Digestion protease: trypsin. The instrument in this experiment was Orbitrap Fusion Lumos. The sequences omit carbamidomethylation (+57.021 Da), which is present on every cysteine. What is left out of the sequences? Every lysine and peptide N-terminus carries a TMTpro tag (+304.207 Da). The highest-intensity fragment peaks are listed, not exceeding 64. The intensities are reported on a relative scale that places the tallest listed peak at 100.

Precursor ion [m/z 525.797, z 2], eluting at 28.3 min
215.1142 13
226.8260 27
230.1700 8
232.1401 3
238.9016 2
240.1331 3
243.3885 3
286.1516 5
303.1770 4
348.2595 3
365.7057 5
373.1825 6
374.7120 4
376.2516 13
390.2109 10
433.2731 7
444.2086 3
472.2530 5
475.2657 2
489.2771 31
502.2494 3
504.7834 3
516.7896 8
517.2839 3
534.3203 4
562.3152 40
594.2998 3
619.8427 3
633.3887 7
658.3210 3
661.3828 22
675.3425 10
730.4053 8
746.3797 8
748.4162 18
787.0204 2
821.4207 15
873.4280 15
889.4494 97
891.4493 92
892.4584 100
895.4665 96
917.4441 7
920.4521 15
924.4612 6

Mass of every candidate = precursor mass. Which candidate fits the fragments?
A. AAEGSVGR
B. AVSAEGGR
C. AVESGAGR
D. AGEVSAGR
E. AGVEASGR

(D)

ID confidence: 0.99
Assignments: y2-NH3 at 215.1142 | y2 at 232.1401 | y3-NH3 at 286.1516 | y3 at 303.1770 | a1 at 348.2595 | y4-NH3 at 373.1825 | b1 at 376.2516 | y4 at 390.2109 | b2 at 433.2731 | y5-NH3 at 472.2530 | y5 at 489.2771 | parent-H2O^2 at 516.7896 | parent-NH3^2 at 517.2839 | a3 at 534.3203 | b3 at 562.3152 | a4 at 633.3887 | y7-NH3 at 658.3210 | b4 at 661.3828 | y7 at 675.3425 | b5-H2O at 730.4053 | b5 at 748.4162